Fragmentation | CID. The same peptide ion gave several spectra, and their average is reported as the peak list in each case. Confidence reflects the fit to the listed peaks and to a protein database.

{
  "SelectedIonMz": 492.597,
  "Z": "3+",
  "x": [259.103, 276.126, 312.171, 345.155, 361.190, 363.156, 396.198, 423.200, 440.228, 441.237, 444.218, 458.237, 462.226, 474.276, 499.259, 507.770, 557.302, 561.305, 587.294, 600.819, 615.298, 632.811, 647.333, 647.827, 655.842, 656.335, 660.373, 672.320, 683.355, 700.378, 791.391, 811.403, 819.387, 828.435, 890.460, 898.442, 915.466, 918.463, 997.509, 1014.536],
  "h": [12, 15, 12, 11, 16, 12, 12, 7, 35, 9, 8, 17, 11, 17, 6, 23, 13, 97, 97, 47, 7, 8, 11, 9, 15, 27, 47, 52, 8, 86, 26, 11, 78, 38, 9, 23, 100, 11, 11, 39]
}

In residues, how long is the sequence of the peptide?
A total of 12 residues.

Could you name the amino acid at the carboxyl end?
Arginine, written R.

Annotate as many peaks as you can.
259.103 b2-NH3
276.126 b2
312.171 y2
345.155 b3-H2O
363.156 b3
423.200 y3-NH3
440.228 y3
441.237 y3 13C
444.218 b4-H2O
458.237 y7²⁺
462.226 b4
499.259 y8-NH3²⁺
507.770 y8²⁺
557.302 y9²⁺
587.294 y4
600.819 y10²⁺
655.842 y11-H2O²⁺
656.335 y11-NH3²⁺
683.355 y5-NH3
700.378 y5
811.403 y6-NH3
828.435 y6
898.442 y7-NH3
915.466 y7
997.509 y8-NH3
1014.536 y8

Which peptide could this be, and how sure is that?
FQSVVSQLFQHR
ID confidence: 0.99

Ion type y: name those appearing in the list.
y2, y3, y4, y5, y6, y7, y8, y9 and y10.

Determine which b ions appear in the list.
b2, b3 and b4.